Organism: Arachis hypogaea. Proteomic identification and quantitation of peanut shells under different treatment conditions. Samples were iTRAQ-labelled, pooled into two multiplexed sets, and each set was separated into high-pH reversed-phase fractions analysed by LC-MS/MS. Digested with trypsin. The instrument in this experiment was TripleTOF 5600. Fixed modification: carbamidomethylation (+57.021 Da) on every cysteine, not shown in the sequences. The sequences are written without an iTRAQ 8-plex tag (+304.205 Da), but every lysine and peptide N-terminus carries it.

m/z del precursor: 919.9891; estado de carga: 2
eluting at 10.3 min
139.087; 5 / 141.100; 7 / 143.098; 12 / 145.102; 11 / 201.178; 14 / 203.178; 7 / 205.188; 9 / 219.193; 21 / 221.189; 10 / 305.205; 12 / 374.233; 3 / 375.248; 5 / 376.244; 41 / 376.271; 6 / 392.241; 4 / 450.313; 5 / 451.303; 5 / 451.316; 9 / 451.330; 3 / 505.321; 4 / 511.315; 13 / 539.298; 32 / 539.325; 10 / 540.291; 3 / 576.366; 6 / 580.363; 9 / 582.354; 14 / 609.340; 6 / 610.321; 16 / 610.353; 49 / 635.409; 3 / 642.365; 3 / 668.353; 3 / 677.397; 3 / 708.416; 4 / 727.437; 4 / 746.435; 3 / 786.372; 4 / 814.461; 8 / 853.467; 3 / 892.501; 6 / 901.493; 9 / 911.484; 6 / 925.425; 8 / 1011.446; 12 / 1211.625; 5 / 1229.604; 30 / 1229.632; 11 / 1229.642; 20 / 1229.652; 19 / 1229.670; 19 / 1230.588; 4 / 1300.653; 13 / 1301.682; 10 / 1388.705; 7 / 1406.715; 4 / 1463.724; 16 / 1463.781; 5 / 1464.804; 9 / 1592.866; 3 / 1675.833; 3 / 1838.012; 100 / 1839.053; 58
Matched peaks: 451.32 (y1 +K), 580.36 (y2 +E), 727.44 (y3 +F), 814.46 (y4 +S), 901.49 (y5 +S), 1229.63 (y9), 1300.65 (y10 +A), 1463.72 (y11 +Y), 376.24 (b1 +A), 610.35 (b3 +YA), 1211.63 (y9-H2O), 511.32 (a2), 582.35 (a3), 911.48 (precursor-NH3^2)
Hits:
#1 AYAPSSGSSFEK | 0.99
Molecular formula: C68[13C]14H127N19[15N]2O26
Theoretical neutral mass: 1837.9672 Da
Precursor mass error: -1.9 ppm
Intensity explained: 27%
Backbone bonds with an ion: 8 of 11
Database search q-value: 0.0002
Observed mass: 1837.964 Da